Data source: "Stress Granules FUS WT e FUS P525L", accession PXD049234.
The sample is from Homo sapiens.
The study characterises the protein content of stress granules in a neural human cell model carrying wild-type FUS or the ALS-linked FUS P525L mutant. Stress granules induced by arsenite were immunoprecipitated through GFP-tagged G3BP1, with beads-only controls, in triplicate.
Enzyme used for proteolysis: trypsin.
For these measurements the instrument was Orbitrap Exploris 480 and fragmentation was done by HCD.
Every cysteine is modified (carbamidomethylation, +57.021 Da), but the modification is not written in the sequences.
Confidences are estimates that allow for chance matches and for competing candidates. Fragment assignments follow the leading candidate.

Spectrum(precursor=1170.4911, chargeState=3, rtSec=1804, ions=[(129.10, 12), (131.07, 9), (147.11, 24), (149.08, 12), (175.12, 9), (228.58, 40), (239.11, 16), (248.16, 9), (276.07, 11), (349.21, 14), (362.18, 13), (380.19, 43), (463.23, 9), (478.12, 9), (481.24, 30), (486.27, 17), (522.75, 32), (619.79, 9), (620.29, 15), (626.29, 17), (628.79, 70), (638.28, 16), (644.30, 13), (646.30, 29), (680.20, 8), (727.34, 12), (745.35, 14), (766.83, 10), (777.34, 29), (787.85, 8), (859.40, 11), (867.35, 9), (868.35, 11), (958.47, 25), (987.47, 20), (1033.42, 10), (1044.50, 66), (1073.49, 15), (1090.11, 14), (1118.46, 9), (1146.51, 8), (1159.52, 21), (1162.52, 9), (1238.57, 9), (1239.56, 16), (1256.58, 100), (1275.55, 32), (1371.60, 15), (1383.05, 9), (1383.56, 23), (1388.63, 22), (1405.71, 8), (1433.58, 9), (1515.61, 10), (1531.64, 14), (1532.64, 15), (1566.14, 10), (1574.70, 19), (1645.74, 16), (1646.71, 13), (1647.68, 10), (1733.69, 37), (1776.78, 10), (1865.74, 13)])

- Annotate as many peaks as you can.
  147.11 y1
248.16 y2
349.21 y3
486.27 y4
646.30 y5
777.34 y6
987.47 y8
1044.50 y9
522.75 y9++
1159.52 y10
1256.58 y11
628.79 y11++
1371.60 y12
1531.64 y13
1733.69 y15
867.35 y15++
1383.05 y26++
1433.58 y27++
380.19 b3
481.24 b4
644.30 b5
745.35 b6
859.40 b8
958.47 b9
1073.49 b10
1275.55 b12
638.28 b12++
1388.63 b13
1574.70 b15
787.85 b15++
1645.74 b16
1776.78 b17
129.10 y1-H2O
1238.57 y11-H2O
1239.56 y11-NH3
619.79 y11-H2O++
620.29 y11-NH3++
362.18 b3-H2O
463.23 b4-H2O
626.29 b5-H2O
727.34 b6-H2O
1118.46 b21-H2O++
239.11 HT internal
276.07 DC internal
478.12 SDCD internal
1532.64 y13 isotope

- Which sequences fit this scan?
  IEHTYTGGVDSDLGEAMSDCDPDGPLMCHTTK
Reliability: secure, 99%

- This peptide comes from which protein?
  116 kDa U5 small nuclear ribonucleoprotein component (EFTUD2, Q15029), residues 449 to 480.

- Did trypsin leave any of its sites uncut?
  None present.

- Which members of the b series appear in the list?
  b3, b4, b5, b6, b8, b9, b10, b12, b13, b15, b16 and b17.